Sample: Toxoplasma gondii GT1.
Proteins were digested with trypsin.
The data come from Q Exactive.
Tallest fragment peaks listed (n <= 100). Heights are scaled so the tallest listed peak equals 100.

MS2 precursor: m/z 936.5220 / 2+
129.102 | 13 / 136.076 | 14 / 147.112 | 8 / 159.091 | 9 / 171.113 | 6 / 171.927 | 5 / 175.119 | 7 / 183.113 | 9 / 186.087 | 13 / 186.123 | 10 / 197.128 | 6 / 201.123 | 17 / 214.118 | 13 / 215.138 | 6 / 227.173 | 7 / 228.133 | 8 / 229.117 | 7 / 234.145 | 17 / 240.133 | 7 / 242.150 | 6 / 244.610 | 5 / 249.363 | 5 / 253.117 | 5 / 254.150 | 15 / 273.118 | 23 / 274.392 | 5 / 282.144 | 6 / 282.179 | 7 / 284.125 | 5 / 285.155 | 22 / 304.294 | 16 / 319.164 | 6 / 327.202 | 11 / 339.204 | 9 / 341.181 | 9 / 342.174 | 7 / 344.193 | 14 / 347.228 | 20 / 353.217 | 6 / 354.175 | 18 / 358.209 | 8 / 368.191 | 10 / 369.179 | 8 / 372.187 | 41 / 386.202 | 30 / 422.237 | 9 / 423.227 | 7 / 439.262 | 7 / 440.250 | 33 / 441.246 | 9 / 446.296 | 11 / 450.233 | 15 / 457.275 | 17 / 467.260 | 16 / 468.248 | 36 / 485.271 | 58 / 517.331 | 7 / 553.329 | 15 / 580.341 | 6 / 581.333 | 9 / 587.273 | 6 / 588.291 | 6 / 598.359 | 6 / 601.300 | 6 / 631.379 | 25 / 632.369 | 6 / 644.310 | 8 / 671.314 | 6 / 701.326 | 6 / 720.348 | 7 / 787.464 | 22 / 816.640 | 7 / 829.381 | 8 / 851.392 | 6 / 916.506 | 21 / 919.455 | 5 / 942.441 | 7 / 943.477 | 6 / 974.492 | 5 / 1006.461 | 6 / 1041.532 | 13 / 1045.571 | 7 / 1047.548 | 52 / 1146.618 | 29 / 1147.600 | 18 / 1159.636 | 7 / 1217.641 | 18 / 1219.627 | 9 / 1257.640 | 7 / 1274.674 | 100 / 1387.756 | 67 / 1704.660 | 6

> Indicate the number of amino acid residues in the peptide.
19 amino acid residues.

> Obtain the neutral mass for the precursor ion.
1871.029 Da, calculated as (m/z − 1.00728) × 2.

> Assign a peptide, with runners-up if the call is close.
LSANVIGAVMEGVNAVISK
Match confidence: confident
Alternative assignments: n/a

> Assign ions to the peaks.
147.112 -> y1 | 234.145 -> y2 | 347.228 -> y3 | 446.296 -> y4 | 517.331 -> y5 | 631.379 -> y6 | 787.464 -> y8 | 916.506 -> y9 | 1047.548 -> y10 | 1146.618 -> y11 | 1217.641 -> y12 | 1274.674 -> y13 | 1387.756 -> y14 | 201.123 -> b2 | 386.202 -> b4 | 485.271 -> b5 | 598.359 -> b6 | 129.102 -> y1-H2O | 1257.640 -> y13-NH3 | 183.113 -> b2-H2O | 254.150 -> b3-H2O | 368.191 -> b4-H2O | 369.179 -> b4-NH3 | 467.260 -> b5-H2O | 468.248 -> b5-NH3 | 580.341 -> b6-H2O | 581.333 -> b6-NH3 | 358.209 -> a4 | 457.275 -> a5 | 171.113 -> int(IG) | 186.087 -> int(AN) | 186.123 -> int(NV-CO) | 214.118 -> int(NV) | 228.133 -> int(GAV) | 242.150 -> int(IGA) | 273.118 -> int(SAN) | 285.155 -> int(ANV) | 327.202 -> int(NVI) | 342.174 -> int(GVNA) | 372.187 -> int(SANV)

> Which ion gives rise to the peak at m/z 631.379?
The ion observed at m/z 631.379 is y6. It represents the last 6 residues (NAVISK), charge 1+.

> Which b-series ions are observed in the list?
b2, b4, b5 and b6.

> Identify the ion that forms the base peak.
The ion y13 accounts for m/z 1274.674: the last 13 residues (GAVMEGVNAVISK), charge 1+.

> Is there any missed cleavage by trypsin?
No site was missed.